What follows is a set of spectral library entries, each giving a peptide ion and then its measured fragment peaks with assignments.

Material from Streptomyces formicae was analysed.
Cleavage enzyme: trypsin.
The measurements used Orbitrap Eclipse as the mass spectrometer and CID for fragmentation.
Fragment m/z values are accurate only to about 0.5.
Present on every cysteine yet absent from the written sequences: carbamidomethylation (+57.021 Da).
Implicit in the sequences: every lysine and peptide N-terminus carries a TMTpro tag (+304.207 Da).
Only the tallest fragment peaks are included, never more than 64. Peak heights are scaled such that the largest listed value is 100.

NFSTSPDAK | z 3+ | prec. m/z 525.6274
* 213.1,4%
* 284.0,2%
* 358.7,8% y(4)-H2O(2+)
* 359.5,1%
* 367.2,4%
* 367.7,100% y(4)(2+)
* 368.3,23%
* 388.2,1%
* 402.2,2%
* 403.2,2%
* 403.7,1%
* 407.3,2%
* 411.2,16% y(5)(2+)
* 411.7,4%
* 412.2,34% b(5)-H2O(2+)
* 412.7,7%
* 421.2,7% b(5)(2+)
* 421.7,1%
* 450.4,1%
* 451.3,22% y(1)
* 452.2,2% y(1)+i
* 460.7,2%
* 461.7,4% y(6)(2+)
* 462.2,1%
* 469.7,1%
* 504.5,1%
* 505.0,8% y(7)(2+)
* 507.6,3%
* 507.9,1%
* 509.2,2%
* 513.1,1%
* 513.6,63%
* 514.5,1%
* 553.7,2%
* 562.2,1%
* 562.8,24% b(8)(2+)
* 563.3,4%
* 637.4,4% y(3)
* 653.4,3% b(3)
* 716.4,2%
* 733.4,1%
* 734.4,20% y(4)
* 735.4,4% y(4)+i
* 736.3,2%
* 754.4,9% b(4)
* 755.2,2% b(4)+i
* 823.4,2%
* 840.5,3%
* 841.4,52% b(5)
* 842.4,12% b(5)+i
Estimated confidence: very strong

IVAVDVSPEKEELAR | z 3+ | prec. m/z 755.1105
* 418.3,18% b(1)
* 488.3,7% y(4)
* 489.3,6%
* 508.3,7%
* 517.4,9% b(2)
* 525.2,8%
* 525.8,6%
* 588.4,6% b(3)
* 624.4,12%
* 638.3,10% y(8)(2+)
* 639.0,20%
* 681.9,11% y(9)(2+)
* 682.3,11%
* 687.4,11% b(4)
* 688.0,6%
* 688.6,6%
* 689.4,8%
* 728.9,5%
* 729.3,6%
* 731.3,54%
* 731.8,77% y(10)(2+)
* 732.4,25%
* 737.4,9%
* 738.8,7%
* 746.4,11%
* 802.5,49% b(5)
* 803.5,28% b(5)+i
* 874.5,12%
* 874.9,6%
* 888.6,5%
* 889.0,9% b(11)(2+)
* 901.4,5% b(6)
* 923.4,7%
* 923.9,31% y(14)(2+)
* 924.4,14%
* 934.5,7%
* 953.5,11% b(12)(2+)
* 980.5,5%
* 988.5,6% b(7)
* 989.5,5% b(7)+i
* 999.5,5%
* 1010.2,5%
* 1017.4,8%
* 1018.0,14%
* 1018.5,5%
* 1044.5,5%
* 1045.0,6%
* 1045.6,12% b(14)(2+)
* 1046.2,9%
* 1052.1,14%
* 1052.6,42%
* 1053.0,33%
* 1053.5,28%
* 1054.0,67%
* 1054.5,93%
* 1055.0,100%
* 1055.6,70%
* 1056.6,5%
* 1068.0,10%
* 1069.1,6%
* 1069.5,5%
* 1275.7,6% y(8)
* 1276.7,8%
* 1363.7,8%
Estimated confidence: very strong

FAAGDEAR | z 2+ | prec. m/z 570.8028
* 175.1,5% y(1)
* 229.1,3% y(2)-NH3
* 230.2,4%
* 246.1,50% y(2)
* 246.7,2%
* 297.6,2%
* 305.1,2%
* 340.2,2%
* 353.2,2%
* 357.2,3% y(3)-H2O
* 375.2,65% y(3)
* 376.1,3% y(3)+i
* 393.2,2%
* 424.2,3% a(1)
* 439.2,2%
* 448.2,3%
* 452.3,19% b(1)
* 507.3,2%
* 520.2,3%
* 523.3,11% b(2)
* 528.3,2%
* 535.8,4%
* 539.9,2%
* 547.3,2% y(5)
* 549.7,2%
* 553.3,2%
* 555.8,2%
* 561.9,20% parent-H2O(2+)
* 562.6,2%
* 564.6,2%
* 564.9,2%
* 594.3,12% b(3)
* 618.3,6% y(6)
* 651.4,5% b(4)
* 656.3,3%
* 656.6,2%
* 689.3,18% y(7)
* 765.3,2%
* 766.0,3%
* 766.4,86% b(5)
* 767.5,6% b(5)+i
* 774.3,2%
* 777.3,2%
* 836.3,4%
* 867.5,4% a(6)
* 895.4,100% b(6)
* 896.5,6% b(6)+i
* 909.4,3%
* 911.4,7%
* 966.5,15% b(7)
* 967.5,2% b(7)+i
* 979.4,13%
* 980.4,44%
* 981.0,3%
* 981.4,8%
* 982.5,18%
* 983.0,2%
* 983.5,22%
* 984.5,29%
* 985.5,40%
* 986.5,23%
* 987.2,2%
* 1012.4,3%
* 1014.4,2%
Estimated confidence: very strong

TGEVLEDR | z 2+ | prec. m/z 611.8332
* 175.0,6% y(1)
* 262.1,10%
* 290.1,43% y(2)
* 299.1,13%
* 331.1,8%
* 349.1,45%
* 355.1,14%
* 356.0,9%
* 357.0,24%
* 388.1,7%
* 406.2,8% b(1)
* 430.2,11%
* 437.7,52%
* 448.2,20%
* 481.2,7%
* 499.2,17%
* 538.3,9%
* 547.3,7%
* 572.4,6%
* 576.1,8%
* 577.1,9%
* 579.7,10%
* 581.0,7%
* 585.1,8%
* 586.7,7%
* 588.4,9%
* 589.2,6%
* 589.7,13%
* 590.3,8%
* 592.4,24% b(3)
* 593.8,43%
* 594.3,37%
* 595.1,11%
* 596.7,9%
* 597.2,8%
* 600.0,6%
* 602.9,100% parent-H2O(2+)
* 620.9,6%
* 629.7,11%
* 631.3,21% y(5)
* 676.4,7%
* 691.4,22% b(4)
* 775.4,35%
* 804.5,14% b(5)
* 817.3,12% y(7)
* 853.4,10%
* 874.5,95%
* 875.5,9%
* 924.4,32%
* 933.5,71% b(6)
* 934.5,7% b(6)+i
* 961.5,21%
* 993.5,11%
* 1048.6,88% b(7)
* 1061.5,8%
* 1062.5,28%
* 1063.5,13%
* 1064.6,12%
* 1065.5,55%
* 1066.5,48%
* 1067.5,43%
* 1067.9,9%
* 1068.5,32%
* 1076.5,27%
Estimated confidence: very strong